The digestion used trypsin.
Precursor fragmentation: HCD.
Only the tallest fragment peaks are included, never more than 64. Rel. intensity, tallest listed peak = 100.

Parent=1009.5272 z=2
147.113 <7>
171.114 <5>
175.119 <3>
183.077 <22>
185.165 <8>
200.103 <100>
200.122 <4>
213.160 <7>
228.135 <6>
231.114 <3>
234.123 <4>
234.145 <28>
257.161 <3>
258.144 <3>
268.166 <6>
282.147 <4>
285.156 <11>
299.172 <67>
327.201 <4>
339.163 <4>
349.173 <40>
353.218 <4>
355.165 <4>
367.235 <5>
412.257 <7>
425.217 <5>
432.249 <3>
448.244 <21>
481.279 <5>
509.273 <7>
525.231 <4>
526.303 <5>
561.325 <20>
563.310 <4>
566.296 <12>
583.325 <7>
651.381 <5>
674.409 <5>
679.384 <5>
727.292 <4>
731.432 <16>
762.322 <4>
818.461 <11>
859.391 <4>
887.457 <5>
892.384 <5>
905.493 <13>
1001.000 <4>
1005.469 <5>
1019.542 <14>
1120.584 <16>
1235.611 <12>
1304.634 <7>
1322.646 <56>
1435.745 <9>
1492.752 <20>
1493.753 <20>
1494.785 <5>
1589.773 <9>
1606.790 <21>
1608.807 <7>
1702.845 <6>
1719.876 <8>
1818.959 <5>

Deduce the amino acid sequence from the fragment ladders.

With a charge of 2+, the precursor at m/z 1009.5272 amounts to 2017.040 Da as a neutral molecule.

y series, read from the C-terminus, beginning at water plus a proton (19.018):
y1 147.113: +128.095 = K
y2 234.145: +87.032 = S
y3 349.173: +115.028 = D
y4 448.244: +99.071 = V
y5 561.325: +113.081 = L/I
y6 674.409: +113.084 = L/I
y7 731.432: +57.023 = G
y8 818.461: +87.029 = S
y9 905.493: +87.032 = S
y10 1019.542: +114.049 = N
y11 1120.584: +101.042 = T
y12 1235.611: +115.027 = D
y13 1322.646: +87.035 = S
y14 1435.745: +113.099 = L/I
y15 1492.752: +57.007 = G
y16 1606.790: +114.038 = N
y17 1719.876: +113.086 = L/I
y18 1818.959: +99.083 = V
MH+ exceeds the last y ion by 199.09, corresponding to possibly A + Q

Take a proton (1.007) as the start and read the b series from the N-terminus:
b2 200.103: +199.096 = possibly A + Q
b3 299.172: +99.069 = V
b4 412.257: +113.085 = L/I
b5 526.303: +114.046 = N
b6 583.325: +57.022 = G

These steps get as far as <gap 199.096>VLNGLSDTNSSGLLVDSK, leaving the gaps open. L is written for L/I.

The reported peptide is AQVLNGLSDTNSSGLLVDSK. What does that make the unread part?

199.096 Da is AQ, whose residues add up to 199.096.
Its calculated mass is 2017.033 Da, and the precursor gives 2017.040.

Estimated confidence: 99%
What each peak is:
147.113 y1
171.114 internal-GL
183.077 b2-NH3
185.165 internal-VL-CO
200.103 b2
213.160 internal-VL
228.135 internal-QV
234.145 y2
258.144 internal-GLS
282.147 b3-NH3
285.156 internal-LNG
299.172 b3
327.201 internal-VLN
349.173 y3
412.257 b4
448.244 y4
509.273 b5-NH3
526.303 b5
561.325 y5
566.296 b6-NH3
583.325 b6
674.409 y6
679.384 b7-NH3
731.432 y7
818.461 y8
905.493 y9
1001.000 precursor-NH3^2
1019.542 y10
1120.584 y11
1235.611 y12
1304.634 y13-H2O
1322.646 y13
1435.745 y14
1492.752 y15
1493.753 y15 isotope
1589.773 y16-NH3
1606.790 y16
1702.845 y17-NH3
1719.876 y17
1818.959 y18